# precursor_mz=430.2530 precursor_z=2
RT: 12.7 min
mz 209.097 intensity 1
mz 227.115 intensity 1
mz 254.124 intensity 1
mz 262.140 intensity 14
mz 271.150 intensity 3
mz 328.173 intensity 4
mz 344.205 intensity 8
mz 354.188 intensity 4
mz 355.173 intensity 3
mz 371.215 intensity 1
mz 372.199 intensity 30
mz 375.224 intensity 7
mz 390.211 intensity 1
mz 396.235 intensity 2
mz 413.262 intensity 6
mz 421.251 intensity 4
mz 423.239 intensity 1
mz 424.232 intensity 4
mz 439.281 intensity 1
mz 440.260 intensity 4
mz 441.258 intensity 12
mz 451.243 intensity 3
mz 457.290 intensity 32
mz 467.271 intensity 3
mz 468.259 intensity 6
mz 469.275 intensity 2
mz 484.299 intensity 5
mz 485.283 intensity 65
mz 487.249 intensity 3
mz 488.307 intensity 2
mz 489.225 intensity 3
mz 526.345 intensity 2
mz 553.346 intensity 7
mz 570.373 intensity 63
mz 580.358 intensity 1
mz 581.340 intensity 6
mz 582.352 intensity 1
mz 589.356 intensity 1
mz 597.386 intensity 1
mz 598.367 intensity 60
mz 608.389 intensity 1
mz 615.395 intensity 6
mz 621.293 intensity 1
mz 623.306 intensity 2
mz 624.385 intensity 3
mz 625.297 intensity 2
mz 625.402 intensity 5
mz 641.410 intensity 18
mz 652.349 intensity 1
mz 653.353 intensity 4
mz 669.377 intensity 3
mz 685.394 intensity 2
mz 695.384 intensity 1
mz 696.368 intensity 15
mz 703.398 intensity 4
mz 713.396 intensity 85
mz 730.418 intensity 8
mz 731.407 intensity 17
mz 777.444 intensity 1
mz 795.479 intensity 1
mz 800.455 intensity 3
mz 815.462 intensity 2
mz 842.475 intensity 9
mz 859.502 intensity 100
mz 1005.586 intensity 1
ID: RNTLLDK - 0.99
Mods: none | Share of listed intensity explained: 77% | Cleavages seen: 6 of 6 | Stretches of unproven order: none
Fragment ions: 262.140: y2, 375.224: y3, 488.307: y4, 589.356: y5, 703.398: y6, 271.150: b2, 372.199: b3, 485.283: b4, 598.367: b5, 713.396: b6, 685.394: y6-H2O, 254.124: b2-NH3, 354.188: b3-H2O, 355.173: b3-NH3, 467.271: b4-H2O, 468.259: b4-NH3, 580.358: b5-H2O, 581.340: b5-NH3, 695.384: b6-H2O, 696.368: b6-NH3, 344.205: a3, 457.290: a4, 570.373: a5, 421.251: precursor-H2O²⁺, 859.502: precursor

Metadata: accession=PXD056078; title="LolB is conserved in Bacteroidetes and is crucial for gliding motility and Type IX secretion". The sample under study is from Flavobacterium johnsoniae. Proteolysis was carried out with trypsin. Instrument of acquisition: timsTOF Pro.